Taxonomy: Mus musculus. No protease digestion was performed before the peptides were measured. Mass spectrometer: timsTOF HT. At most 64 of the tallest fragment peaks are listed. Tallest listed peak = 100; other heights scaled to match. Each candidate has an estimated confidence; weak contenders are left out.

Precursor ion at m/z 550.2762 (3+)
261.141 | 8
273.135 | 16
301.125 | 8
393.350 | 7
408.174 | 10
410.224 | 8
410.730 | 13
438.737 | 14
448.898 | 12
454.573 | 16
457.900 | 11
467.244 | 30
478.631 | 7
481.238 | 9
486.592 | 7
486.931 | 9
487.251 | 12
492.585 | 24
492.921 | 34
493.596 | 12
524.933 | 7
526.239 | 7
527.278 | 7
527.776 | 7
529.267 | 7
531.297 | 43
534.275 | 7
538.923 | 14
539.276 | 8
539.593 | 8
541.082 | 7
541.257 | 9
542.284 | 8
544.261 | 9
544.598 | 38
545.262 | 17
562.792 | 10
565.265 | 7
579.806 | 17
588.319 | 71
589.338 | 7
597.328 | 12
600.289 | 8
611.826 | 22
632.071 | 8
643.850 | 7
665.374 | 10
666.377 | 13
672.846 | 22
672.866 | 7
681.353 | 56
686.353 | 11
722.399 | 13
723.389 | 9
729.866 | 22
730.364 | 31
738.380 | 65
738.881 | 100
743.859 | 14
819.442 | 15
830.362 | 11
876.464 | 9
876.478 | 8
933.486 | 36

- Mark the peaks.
  665.374 [y6], 722.399 [y7], 819.442 [y8], 410.224 [y8²⁺], 876.464 [y9], 438.737 [y9²⁺], 933.486 [y10], 467.244 [y10²⁺], 531.297 [y11²⁺], 588.319 [y12²⁺], 681.353 [y13²⁺], 454.573 [y13³⁺], 738.380 [y14²⁺], 492.585 [y14³⁺], 830.362 [b7], 579.806 [y12-NH3²⁺], 672.846 [y13-NH3²⁺], 729.866 [y14-NH3²⁺], 544.261 [precursor-H2O³⁺], 544.598 [precursor-NH3³⁺], 492.921 [y14³⁺ iso1], 730.364 [y14-NH3²⁺ iso1], 738.881 [y14²⁺ iso1]

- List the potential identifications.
  (ac)-MNWNKGGPGTKRGFG
Confidence: confident